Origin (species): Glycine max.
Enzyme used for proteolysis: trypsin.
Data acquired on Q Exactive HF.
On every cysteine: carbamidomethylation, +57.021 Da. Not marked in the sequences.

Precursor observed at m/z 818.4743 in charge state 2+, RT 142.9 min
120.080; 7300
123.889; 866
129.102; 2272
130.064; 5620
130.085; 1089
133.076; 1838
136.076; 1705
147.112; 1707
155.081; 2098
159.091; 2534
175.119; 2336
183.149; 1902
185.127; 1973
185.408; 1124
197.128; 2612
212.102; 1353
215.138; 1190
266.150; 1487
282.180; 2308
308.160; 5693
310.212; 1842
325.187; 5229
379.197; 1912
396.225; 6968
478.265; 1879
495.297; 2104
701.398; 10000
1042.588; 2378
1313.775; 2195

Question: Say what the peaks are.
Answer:
- 147.112: y1 +K
- 701.398: y6
- 1042.588: y9 +LDI
- 212.102: b2 +NP
- 325.187: b3 +L
- 396.225: b4 +A
- 495.297: b5 +V
- 129.102: y1-H2O
- 130.085: y1-NH3
- 308.160: b3-NH3
- 379.197: b4-NH3
- 478.265: b5-NH3
- 155.081: int PG
- 185.127: int LA
- 197.128: int TL-H2O
- 215.138: int TL
- 282.180: int PLA
- 159.091: Imm-W

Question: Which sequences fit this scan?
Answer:
  NPLAVVLDIPGTLWK (prob. 99%)